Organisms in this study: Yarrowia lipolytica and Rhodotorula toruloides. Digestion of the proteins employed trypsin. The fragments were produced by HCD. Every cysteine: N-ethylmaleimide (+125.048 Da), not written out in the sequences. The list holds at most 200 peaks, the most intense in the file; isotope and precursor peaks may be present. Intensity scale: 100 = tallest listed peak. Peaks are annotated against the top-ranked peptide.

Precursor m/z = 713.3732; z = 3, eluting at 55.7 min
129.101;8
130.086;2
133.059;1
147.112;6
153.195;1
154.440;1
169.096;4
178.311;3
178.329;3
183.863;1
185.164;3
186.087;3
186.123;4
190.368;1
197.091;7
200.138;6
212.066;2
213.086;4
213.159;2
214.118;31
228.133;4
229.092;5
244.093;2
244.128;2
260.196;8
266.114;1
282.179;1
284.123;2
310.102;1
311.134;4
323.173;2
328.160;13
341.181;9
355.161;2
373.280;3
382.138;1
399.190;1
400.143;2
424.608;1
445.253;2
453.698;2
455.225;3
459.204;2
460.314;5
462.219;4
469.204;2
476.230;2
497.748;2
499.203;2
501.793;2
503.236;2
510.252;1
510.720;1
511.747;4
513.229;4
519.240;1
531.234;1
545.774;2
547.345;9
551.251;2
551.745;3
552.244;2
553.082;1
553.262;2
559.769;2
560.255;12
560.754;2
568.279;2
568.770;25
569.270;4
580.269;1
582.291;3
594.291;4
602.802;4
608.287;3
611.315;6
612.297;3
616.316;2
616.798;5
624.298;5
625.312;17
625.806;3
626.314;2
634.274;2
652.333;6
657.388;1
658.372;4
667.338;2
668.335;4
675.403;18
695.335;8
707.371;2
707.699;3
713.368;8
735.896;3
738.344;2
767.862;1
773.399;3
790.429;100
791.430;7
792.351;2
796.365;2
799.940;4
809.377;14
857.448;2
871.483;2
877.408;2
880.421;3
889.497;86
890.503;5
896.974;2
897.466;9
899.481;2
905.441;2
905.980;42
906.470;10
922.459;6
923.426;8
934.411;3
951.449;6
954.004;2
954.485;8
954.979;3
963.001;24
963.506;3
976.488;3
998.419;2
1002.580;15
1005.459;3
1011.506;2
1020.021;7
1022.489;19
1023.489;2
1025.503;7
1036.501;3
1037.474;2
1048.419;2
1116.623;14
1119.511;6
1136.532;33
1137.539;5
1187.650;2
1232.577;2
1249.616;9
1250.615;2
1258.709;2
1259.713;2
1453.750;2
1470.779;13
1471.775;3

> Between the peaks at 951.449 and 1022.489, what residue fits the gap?
With a residue mass of 71.037, alanine (A) matches the gap of 71.040.

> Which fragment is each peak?
147.112 y1 +K | 260.196 y2 +L | 373.280 y3 +I | 460.314 y4 +S | 547.345 y5 +S | 675.403 y6 +Q | 790.429 y7 +D | 889.497 y8 +V | 445.253 y8²⁺ | 1002.580 y9 +L | 501.793 y9²⁺ | 1116.623 y10 +N | 1187.650 y11 +A | 1258.709 y12 +A | 1470.779 y14 +PD | 735.896 y14²⁺ | 799.940 y15²⁺ +K | 857.448 y16²⁺ +D | 905.980 y17²⁺ +P | 963.001 y18²⁺ +N | 1020.021 y19²⁺ +N | 214.118 b2 +VN | 328.160 b3 +N | 668.335 b6 +PDK | 880.421 b8 +PD | 951.449 b9 +A | 476.230 b9²⁺ | 1022.489 b10 +A | 511.747 b10²⁺ | 1136.532 b11 +N | 568.770 b11²⁺ | 1249.616 b12 +L | 625.312 b12²⁺ | 129.101 y1-H2O | 130.086 y1-NH3 | 657.388 y6-H2O | 658.372 y6-NH3 | 773.399 y7-NH3 | 871.483 y8-H2O | 1453.750 y14-NH3 | 896.974 y17-H2O²⁺ | 897.466 y17-NH3²⁺ | 954.004 y18-H2O²⁺ | 954.485 y18-NH3²⁺ | 1011.506 y19-NH3²⁺ | 197.091 b2-NH3 | 311.134 b3-NH3 | 1005.459 b10-NH3 | 503.236 b10-NH3²⁺ | 1119.511 b11-NH3 | 559.769 b11-H2O²⁺ | 560.255 b11-NH3²⁺ | 616.798 b12-NH3²⁺ | 186.123 a2 | 707.371 prec-H2O³⁺ | 707.699 prec-NH3³⁺ | 713.368 prec³⁺ | 185.164 LV-CO internal | 186.087 AN internal | 200.138 NL-CO internal | 213.086 PD internal | 213.159 LV internal | 228.133 NL internal | 229.092 NN internal | 244.093 DQ internal | 244.128 DK internal | 284.123 PDA internal | 341.181 PDK internal | 355.161 PDAA internal | 455.225 NPDK internal | 469.204 PDAAN internal | 553.262 PDKPD internal | 582.291 PDAANL internal | 624.298 PDKPDA internal | 560.754 b11-NH3²⁺+i | 569.270 b11²⁺+i | 791.430 y7+i | 890.503 y8+i | 954.979 y18-NH3²⁺+i | 963.506 y18²⁺+i | 1023.489 b10+i | 1137.539 b11+i | 1250.615 b12+i | 1259.713 y12+i | 1471.775 y14+i

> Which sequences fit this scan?
VNNPDKPDAANLVDQSSILK
ID confidence: 99%

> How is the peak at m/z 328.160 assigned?
The ion b3 accounts for m/z 328.160: the first 3 residues (VNN), charge 1+.

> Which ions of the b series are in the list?
b2, b3, b6, b8, b9, b10, b11 and b12.